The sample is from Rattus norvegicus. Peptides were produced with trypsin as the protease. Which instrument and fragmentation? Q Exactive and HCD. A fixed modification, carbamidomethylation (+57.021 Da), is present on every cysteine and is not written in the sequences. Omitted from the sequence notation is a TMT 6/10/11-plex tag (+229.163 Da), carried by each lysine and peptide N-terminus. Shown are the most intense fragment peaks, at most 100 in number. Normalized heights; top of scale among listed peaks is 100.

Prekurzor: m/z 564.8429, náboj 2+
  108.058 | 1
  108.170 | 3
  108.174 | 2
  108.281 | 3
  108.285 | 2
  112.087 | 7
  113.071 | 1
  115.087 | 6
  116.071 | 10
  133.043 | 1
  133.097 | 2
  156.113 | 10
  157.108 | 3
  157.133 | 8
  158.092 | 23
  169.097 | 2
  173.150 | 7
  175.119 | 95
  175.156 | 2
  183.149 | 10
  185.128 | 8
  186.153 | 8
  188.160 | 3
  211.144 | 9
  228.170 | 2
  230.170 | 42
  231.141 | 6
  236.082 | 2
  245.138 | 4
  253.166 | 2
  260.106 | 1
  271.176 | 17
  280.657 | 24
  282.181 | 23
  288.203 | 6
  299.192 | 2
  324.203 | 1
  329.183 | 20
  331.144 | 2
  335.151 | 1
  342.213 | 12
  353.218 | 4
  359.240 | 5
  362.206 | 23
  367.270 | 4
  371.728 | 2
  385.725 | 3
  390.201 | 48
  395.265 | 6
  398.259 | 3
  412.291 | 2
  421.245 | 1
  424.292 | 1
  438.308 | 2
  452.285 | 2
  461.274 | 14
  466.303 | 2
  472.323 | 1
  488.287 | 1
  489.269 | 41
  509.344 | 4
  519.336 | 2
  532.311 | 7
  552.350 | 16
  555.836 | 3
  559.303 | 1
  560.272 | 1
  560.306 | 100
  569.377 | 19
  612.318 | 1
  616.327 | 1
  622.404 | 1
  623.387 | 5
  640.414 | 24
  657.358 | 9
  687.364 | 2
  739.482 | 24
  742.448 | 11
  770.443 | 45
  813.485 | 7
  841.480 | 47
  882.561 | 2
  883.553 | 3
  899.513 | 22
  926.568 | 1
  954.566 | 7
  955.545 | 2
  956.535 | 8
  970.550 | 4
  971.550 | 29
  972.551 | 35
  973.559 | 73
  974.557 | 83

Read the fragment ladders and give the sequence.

The precursor m/z of 564.8429 at charge 2+ translates to a neutral mass of 1127.671 Da.

y ions: C-terminus first, starting mass water plus a proton (19.018):
y1 175.119: +156.101 = R
y2 288.203: +113.084 = L/I
y3 359.240: +71.037 = A
y4 472.323: +113.083 = L/I
y5 569.377: +97.054 = P
y6 640.414: +71.037 = A
y7 739.482: +99.068 = V
What is left from the last y ion to MH+: 389.20 = C(+57.02) with the terminal +229.16

Series: b; read from: N-terminus; start: a proton (1.007):
b1 390.201: +389.194 = C(+57.02) with the terminal +229.16
b2 489.269: +99.068 = V
b3 560.306: +71.037 = A
b4 657.358: +97.052 = P
b5 770.443: +113.085 = L/I
b6 841.480: +71.037 = A
b7 954.566: +113.086 = L/I
MH+ - H2O - last b ion: 156.10 = R

The match is the peptide CVAPLALR. Its calculated mass is 1127.669 Da. Telling L from I takes more than these masses.

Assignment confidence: 0.99
Matched peaks: imm. R-NH3 (112.087), imm. C(cam) (133.043), y1-H2O (157.108), internal-LA-CO (157.133), y1-NH3 (158.092), internal-AP (169.097), y1 (175.119), internal-PL-CO (183.149), internal-LA (185.128), internal-PL (211.144), cleaved tag (230.170), y2-NH3 (271.176), internal-APL (282.181), y2 (288.203), y3-NH3 (342.213), internal-APLA (353.218), y3 (359.240), a1 (362.206), b1 (390.201), internal-PLAL (395.265), a2 (461.274), y4 (472.323), b2 (489.269), a3 (532.311), y5-NH3 (552.350), prec-H2O²⁺ (555.836), b3 (560.306), y5 (569.377), y6-NH3 (623.387), y6 (640.414), b4 (657.358), y7 (739.482), a5 (742.448), b5 (770.443), a6 (813.485), b6 (841.480), a7 (926.568), b7 (954.566)